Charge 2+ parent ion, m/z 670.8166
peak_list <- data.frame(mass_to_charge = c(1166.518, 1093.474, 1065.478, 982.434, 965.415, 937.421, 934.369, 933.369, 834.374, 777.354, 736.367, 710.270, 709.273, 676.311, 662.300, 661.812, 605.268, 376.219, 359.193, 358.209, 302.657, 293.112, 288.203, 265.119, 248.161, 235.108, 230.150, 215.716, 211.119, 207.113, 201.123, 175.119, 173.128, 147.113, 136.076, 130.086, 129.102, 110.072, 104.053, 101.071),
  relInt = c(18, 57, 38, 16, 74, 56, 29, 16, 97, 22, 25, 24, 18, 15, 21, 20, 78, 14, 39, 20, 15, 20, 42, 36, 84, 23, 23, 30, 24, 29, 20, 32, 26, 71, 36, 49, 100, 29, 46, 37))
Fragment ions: [(101.07, "Imm-Q"), (104.05, "Imm-M"), (129.10, "y(1)-H2O"), (130.09, "y(1)-NH3"), (147.11, "y(1)"), (211.12, "b(2)-NH3"), (230.15, "y(2)-H2O"), (248.16, "y(2)"), (358.21, "y(3)-H2O"), (359.19, "y(3)-NH3"), (376.22, "y(3)"), (605.27, "b(5)"), (661.81, "precursor-H2O²⁺"), (662.30, "precursor-NH3²⁺"), (676.31, "b(6)"), (736.37, "y(7)"), (777.35, "b(7)"), (834.37, "b(8)"), (937.42, "a(9)"), (965.42, "b(9)"), (1065.48, "a(10)"), (1093.47, "b(10)")]
Suggested sequence: ARDFDATGMQTK
Conf.: confident, 99%
Other contenders: none in contention
Modified residues: none
Chemical formula: C55H89N17O20S
Precursor error: -0.3 ppm
Cleavages seen: 7 of 11
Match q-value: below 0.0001
Source protein: RuvB-like helicase (EmuJ_000332300, A0A068Y0G5)
Protein positions: 212-223
Residues whose order the peaks leave open: A1-D5

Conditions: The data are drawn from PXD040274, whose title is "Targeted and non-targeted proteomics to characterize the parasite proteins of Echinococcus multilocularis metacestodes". The sample comes from Echinococcus multilocularis. The peptides come from proteins digested with trypsin. The experiment used HCD for fragmentation.